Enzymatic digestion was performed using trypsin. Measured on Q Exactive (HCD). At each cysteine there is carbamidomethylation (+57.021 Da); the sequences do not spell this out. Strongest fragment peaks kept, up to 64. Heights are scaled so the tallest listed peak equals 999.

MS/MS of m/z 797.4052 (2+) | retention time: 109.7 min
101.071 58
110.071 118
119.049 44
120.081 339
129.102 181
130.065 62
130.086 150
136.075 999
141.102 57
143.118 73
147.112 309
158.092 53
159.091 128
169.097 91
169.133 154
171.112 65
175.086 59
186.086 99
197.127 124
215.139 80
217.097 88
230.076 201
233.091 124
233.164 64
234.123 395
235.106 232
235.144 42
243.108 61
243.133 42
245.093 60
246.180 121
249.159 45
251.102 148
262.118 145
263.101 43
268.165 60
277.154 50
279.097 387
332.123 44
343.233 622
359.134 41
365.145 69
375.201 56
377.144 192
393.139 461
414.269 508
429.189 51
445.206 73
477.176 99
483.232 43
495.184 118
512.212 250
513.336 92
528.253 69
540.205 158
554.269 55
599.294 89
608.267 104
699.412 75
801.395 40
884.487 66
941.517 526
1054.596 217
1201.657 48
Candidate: YDNFIGGQWVAPVK (99%)
Mods: none | Chemical formula: C76H108N18O20 | Monoisotopic mass: 1592.7987 Da | Mass error: -1.8 ppm | Intensity explained: 80% | Backbone bonds with an ion: 11 of 13 | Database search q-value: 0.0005 | Order not fixed by the main ion series: Y1-D2, G7-Q8
Peaks accounted for: y1+ (147.112) | y2+ (246.180) | y3+ (343.233) | y4+ (414.269) | y5+ (513.336) | y6+ (699.412) | y8+ (884.487) | y9+ (941.517) | y10+ (1054.596) | y11+ (1201.657) | b2+ (279.097) | b3+ (393.139) | b4+ (540.205) | y1-H2O+ (129.102) | y1-NH3+ (130.086) | a2+ (251.102) | a3+ (365.145) | a4+ (512.212) | internal AP-CO (141.102) | internal IG-CO (143.118) | internal GQ-CO (158.092) | internal AP (169.097) | internal PV-CO (169.133) | internal IG (171.112) | internal GQ (186.086) | internal PV (197.127) | internal DN (230.076) | internal NF-CO (234.123) | internal GGQ (243.108) | internal NF (262.118) | internal VAP (268.165) | internal NFI (375.201) | internal DNF (377.144) | internal GGQW (429.189) | immonium Q (101.071) | immonium F (120.081) | immonium Y (136.075) | immonium W (159.091)